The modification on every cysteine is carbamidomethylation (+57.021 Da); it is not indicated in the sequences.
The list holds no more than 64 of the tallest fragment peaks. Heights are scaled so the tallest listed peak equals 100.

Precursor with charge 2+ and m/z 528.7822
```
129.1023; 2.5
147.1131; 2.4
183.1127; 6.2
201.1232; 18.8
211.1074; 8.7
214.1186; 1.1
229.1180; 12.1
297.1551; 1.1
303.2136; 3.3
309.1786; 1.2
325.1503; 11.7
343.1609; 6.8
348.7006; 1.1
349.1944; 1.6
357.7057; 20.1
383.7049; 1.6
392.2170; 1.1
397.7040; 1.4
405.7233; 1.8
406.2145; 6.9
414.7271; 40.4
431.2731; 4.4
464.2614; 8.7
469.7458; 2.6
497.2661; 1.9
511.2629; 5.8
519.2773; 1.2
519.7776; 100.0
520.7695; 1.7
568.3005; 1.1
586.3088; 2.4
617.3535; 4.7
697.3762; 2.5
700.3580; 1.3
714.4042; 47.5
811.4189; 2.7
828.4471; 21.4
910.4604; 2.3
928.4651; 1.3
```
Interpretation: EVNPWQRK (confidence 99%)
Modified residues: none
Calculated monoisotopic mass: 1055.5512 Da
Precursor mass error: -1.3 ppm
Share of listed intensity explained: 91%
Cleavages seen: 7 of 7
Peak annotations:
y1-H2O	129.1023
y1	147.1131
a2	201.1232
b2-H2O	211.1074
int(VN)	214.1186
b2	229.1180
y2	303.2136
y4^2	309.1786
b3-H2O	325.1503
b3	343.1609
y5-NH3^2	349.1944
y5^2	357.7057
y6-NH3^2	406.2145
y6^2	414.7271
y3	431.2731
y7^2	464.2614
prec-H2O^2	519.7776
int(PWQR)	568.3005
y4	617.3535
y5-NH3	697.3762
y5	714.4042
y6-NH3	811.4189
y6	828.4471
b7	910.4604

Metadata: The sample: run type: standard. The technique used to fragment the peptides was HCD. These are synthetic peptides, not a digest.